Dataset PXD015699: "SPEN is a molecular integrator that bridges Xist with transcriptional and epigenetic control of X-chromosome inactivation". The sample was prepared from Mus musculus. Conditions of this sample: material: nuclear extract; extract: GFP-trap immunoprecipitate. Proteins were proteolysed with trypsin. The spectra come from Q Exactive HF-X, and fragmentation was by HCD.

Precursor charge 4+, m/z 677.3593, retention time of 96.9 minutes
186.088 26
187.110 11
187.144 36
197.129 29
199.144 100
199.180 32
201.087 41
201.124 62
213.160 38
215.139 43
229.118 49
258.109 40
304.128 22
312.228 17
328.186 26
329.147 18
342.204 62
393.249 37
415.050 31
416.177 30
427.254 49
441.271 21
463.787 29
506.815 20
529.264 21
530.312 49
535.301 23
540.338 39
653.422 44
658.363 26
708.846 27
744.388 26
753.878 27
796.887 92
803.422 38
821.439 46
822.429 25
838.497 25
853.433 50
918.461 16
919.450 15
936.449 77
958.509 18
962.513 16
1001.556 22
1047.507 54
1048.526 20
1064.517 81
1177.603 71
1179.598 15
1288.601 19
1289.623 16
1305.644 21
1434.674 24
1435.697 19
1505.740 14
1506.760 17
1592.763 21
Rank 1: VVLDILANYLSAEQLQDYQHFVK (0.99)
Chemical formula: C125H192N30O37
Error: +0.6 ppm
Explained intensity: 73%
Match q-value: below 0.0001
Taxon: Mus musculus
Residues the ladder does not order: A7-N8, F21-K23
Ions assigned:
mz,ion
186.088,int. AN
197.129,y3(2+)
199.144,b2
201.087,int. AE
201.124,int. LS
213.160,int. VL
229.118,int. LD
258.109,int. EQ
312.228,b3
328.186,int. VLD
329.147,int. AEQ
342.204,int. LDI
393.249,y3
416.177,int. SAEQ
427.254,b4
441.271,int. VLDI
530.312,y4
540.338,b5
653.422,b6
658.363,y5
708.846,y11-18(2+)
796.887,y13(2+)
821.439,y6
838.497,b8
853.433,y14(2+)
918.461,y7-18
936.449,y7
1001.556,b9
1047.507,y8-17
1064.517,y8
1177.603,y9
1305.644,y10
1434.674,y11
1505.740,y12
1592.763,y13